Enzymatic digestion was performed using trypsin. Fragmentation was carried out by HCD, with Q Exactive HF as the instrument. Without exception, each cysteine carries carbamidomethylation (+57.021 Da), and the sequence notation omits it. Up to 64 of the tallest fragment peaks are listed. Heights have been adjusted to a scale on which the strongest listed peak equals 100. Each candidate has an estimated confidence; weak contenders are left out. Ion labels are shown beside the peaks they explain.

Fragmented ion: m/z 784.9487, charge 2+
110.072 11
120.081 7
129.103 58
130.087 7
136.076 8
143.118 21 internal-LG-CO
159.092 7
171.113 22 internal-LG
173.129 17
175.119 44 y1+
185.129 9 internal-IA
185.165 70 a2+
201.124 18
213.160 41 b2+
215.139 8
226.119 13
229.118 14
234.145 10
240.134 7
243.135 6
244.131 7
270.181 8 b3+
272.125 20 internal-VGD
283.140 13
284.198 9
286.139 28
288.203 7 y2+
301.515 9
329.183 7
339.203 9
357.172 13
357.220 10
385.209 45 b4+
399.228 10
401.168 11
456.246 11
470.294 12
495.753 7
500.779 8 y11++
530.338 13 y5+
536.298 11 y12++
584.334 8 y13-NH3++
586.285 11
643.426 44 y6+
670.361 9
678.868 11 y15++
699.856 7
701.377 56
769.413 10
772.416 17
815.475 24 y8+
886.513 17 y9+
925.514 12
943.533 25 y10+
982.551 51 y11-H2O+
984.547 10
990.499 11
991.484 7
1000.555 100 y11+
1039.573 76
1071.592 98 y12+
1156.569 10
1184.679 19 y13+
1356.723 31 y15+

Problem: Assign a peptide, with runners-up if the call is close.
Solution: LVGDIAGGAGDLGGKLR 0.90
Another precursor seems to contribute: LDGDKGPLAPLCGVR, 2+, precursor 784.42. Ions: b2+ 229.118, b3+ 286.139, b4+ 401.168, b6+ 586.285, y6+ 701.377, y7+ 772.416, y10+ 1039.573